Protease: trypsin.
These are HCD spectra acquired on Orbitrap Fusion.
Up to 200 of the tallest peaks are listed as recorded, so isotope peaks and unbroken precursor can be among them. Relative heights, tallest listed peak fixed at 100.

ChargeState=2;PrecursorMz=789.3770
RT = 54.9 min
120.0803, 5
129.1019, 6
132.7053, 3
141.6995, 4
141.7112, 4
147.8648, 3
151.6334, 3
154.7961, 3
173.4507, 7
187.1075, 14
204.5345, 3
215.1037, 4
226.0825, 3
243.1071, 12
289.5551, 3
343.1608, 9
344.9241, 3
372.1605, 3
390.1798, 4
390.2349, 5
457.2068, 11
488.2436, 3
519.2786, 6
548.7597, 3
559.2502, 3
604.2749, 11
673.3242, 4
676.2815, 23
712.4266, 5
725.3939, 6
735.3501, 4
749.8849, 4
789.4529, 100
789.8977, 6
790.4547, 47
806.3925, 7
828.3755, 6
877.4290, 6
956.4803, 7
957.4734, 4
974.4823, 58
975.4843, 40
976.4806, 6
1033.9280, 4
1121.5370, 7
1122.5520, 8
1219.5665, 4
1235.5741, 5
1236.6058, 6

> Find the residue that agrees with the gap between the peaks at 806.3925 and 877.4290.
Gap: 71.0365 | Match: alanine (A) | Residue mass: 71.0371

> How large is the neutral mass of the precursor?
1576.739 Da, the result of (m/z minus 1.00728) times 2.

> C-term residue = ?
K (lysine).

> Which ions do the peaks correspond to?
390.2349 y3 +KDK | 519.2786 y4 +E | 735.3501 y6 +TD | 806.3925 y7 +A | 877.4290 y8 +A | 974.4823 y9 +P | 1121.5370 y10 +F | 215.1037 b2 +DV | 343.1608 b3 +Q | 457.2068 b4 +N | 604.2749 b5 +F | 129.1019 y1-H2O | 956.4803 y9-H2O | 673.3242 y12-H2O++ | 187.1075 a2 | 243.1071 int QN | 390.1798 int QNF | 120.0803 F immonium | 975.4843 y9 isotope | 976.4806 y9 2nd isotope

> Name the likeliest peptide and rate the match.
DVQNFPAATDEKDK (confidence 0.99)

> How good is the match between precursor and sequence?
The error is +1.6 ppm, given a calculated m/z of 789.3757.

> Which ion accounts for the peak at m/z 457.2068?
That's b4 at m/z 457.2068, in other words the first 4 residues (DVQN), charge 1+.

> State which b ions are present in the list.
b2, b3, b4 and b5.

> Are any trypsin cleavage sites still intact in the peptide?
1, C-terminal to K12.